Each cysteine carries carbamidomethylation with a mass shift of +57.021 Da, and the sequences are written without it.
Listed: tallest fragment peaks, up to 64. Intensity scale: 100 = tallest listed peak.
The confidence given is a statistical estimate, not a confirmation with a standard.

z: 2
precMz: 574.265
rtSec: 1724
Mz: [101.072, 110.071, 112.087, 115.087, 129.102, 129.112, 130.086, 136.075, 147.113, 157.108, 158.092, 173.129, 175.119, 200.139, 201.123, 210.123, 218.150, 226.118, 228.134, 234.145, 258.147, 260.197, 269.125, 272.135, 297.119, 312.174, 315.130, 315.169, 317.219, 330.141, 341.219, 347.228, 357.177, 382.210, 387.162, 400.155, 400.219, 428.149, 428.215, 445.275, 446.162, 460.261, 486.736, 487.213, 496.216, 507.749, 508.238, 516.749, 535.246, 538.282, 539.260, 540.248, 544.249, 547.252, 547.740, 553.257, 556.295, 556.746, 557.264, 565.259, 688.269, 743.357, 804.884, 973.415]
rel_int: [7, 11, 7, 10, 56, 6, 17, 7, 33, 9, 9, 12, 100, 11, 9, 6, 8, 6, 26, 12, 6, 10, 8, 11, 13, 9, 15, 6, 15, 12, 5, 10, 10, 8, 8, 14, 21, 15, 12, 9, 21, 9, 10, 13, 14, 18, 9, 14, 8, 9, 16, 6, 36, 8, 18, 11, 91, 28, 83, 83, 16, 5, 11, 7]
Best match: DRDWDRER [fairly confident]
Modified residues: none
Elemental formula: C46H70N18O17
Calculated monoisotopic mass: 1146.5166 Da
Matched intensity: 29%
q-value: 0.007
Source protein: Band 4.1-like protein 1 (Epb41l1, Q9Z2H5)
Location: 529-536
Neutral mass: 1146.515 Da
Order taken from the database: W4-D5, R6-E7
Peak annotations:
y1: 175.119
y3: 460.261
y7++: 516.749
b2: 272.135
b3: 387.162
b5: 688.269
b7: 973.415
b7++: 487.213
y1-H2O: 157.108
y1-NH3: 158.092
y5-H2O: 743.357
y7-H2O++: 507.749
y7-NH3++: 508.238
precursor-H2O++: 565.259
R-NH3 immonium: 112.087
R immonium: 129.112

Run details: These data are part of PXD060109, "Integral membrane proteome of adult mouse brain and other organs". Species sampled: Mus musculus. Cleavage enzyme: trypsin.